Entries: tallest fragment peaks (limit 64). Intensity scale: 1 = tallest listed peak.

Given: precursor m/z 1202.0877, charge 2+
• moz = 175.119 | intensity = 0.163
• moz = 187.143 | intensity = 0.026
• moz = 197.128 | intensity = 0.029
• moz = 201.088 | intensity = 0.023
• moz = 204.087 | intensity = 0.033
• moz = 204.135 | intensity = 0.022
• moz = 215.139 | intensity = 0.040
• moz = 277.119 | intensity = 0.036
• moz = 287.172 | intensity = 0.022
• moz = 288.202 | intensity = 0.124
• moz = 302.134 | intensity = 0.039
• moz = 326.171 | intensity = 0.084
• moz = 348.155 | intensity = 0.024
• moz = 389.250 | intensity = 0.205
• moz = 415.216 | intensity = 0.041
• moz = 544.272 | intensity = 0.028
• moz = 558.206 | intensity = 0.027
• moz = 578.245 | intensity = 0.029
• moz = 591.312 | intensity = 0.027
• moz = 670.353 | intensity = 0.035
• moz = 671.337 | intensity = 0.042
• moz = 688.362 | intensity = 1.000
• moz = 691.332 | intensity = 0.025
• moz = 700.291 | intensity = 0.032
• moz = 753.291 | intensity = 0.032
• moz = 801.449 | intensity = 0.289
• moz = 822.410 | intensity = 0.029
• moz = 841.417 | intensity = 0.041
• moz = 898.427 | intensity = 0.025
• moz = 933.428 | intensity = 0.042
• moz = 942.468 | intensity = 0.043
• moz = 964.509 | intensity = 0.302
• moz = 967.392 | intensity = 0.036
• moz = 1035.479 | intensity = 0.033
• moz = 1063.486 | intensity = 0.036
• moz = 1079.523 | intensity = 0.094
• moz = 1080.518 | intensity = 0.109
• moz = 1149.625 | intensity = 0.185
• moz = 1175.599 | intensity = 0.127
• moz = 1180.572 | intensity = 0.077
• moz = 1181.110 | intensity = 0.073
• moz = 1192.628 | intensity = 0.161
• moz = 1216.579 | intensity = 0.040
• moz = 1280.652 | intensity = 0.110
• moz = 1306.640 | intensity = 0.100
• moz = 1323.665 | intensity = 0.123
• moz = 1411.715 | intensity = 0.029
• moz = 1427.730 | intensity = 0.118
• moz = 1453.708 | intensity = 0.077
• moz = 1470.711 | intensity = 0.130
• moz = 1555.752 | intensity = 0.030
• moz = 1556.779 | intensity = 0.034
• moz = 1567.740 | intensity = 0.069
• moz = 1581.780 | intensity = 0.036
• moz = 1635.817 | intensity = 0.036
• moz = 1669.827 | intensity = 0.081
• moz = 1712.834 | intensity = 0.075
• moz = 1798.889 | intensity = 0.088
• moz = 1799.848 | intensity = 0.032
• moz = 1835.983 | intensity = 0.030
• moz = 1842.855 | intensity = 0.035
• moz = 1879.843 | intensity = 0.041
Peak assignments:
y1	175.119
a2	187.143
b2-H2O	197.128
internal EA	201.088
b2	215.139
internal FE	277.119
y2	288.202
internal TEA	302.134
b3-H2O	326.171
internal EAF	348.155
y3	389.250
b4	415.216
b5-H2O	544.272
y5	591.312
y6-H2O	670.353
y6-NH3	671.337
y6	688.362
b6	691.332
y7	801.449
b15-NH3++	898.427
b8	933.428
y8	964.509
b9-NH3	1063.486
y10-NH3	1175.599
y10	1192.628
y11-NH3	1306.640
y11	1323.665
y12-NH3	1453.708
y13-NH3	1581.780
y14	1712.834
Best candidate: ITEAFENQFMGK[+43.0058]YLPSDTLR
Estimated probability: 0.90
PTMs: carbamylation on K12; Share of listed intensity explained: 65%; Bonds covered: 13 of 19; Species: Dreissena polymorpha; Precursor neutral mass: 2402.161 Da; Order not shown by the fragments: I1-T2, E3-A4, F5-E6, N7-Q8, G11-K12, S16-D17

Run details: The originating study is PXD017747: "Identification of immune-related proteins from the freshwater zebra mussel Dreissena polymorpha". Source organism: Dreissena polymorpha. The proteins were cleaved with trypsin. Instrument: Q Exactive HF.